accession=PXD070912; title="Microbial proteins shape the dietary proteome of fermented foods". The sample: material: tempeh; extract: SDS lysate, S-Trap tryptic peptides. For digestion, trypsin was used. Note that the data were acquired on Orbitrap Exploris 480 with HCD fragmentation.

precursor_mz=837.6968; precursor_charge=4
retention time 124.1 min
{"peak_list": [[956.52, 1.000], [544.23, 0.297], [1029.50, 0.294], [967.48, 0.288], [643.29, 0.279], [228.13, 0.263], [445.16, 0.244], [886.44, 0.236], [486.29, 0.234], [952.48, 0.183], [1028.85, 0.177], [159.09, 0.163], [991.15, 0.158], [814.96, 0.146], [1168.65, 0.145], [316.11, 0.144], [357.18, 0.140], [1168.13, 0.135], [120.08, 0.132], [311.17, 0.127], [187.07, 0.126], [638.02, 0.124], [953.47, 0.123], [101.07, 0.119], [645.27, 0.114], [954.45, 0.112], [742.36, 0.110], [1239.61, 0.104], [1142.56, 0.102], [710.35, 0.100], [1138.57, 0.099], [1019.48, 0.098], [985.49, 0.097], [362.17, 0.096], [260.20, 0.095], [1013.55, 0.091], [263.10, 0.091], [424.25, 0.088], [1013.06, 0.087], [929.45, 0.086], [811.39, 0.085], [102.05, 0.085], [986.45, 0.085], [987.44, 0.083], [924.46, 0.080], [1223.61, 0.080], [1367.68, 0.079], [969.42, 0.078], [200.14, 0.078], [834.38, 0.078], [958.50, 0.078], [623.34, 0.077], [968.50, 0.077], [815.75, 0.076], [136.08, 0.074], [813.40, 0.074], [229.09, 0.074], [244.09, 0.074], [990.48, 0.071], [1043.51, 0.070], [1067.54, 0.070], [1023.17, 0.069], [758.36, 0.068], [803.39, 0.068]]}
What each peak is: 814.96 = y14++; 956.52 = y17++; 638.02 = y17+++; 1013.06 = y18++; 187.07 = b2; 316.11 = b3; 445.16 = b4; 544.23 = b5; 643.29 = b6; 742.36 = b7; 813.40 = b8; 200.14 = y3-NH3++; 102.05 = a1; 311.17 = internal PAAA; 424.25 = internal PAAAI; 101.07 = immonium Q
Match: (ac)-SGEEVVVAAEPAAAIPGEPMDIMTALQLVLRK
Match confidence: 90%
Modifications: acetylation on the N-terminus | Monoisotopic mass: 3346.7517 Da | Share of listed intensity explained: 36% | Cleavages seen: 10 of 31 | Observed mass: 3346.758 Da | Residues the ladder does not order: S1-G2, A9-A14, P16-E18, P19-K32
Likely interfering peptide: LNEC(cam)QLNNLNALEPDHRVESEGGLIQTWNSQHPELK (5+), giving 228.13 = b2; 260.20 = y2; 357.18 = b3; 486.29 = y4; 645.27 = b5; 952.48 = y8; 1138.57 = y9; 1239.61 = y10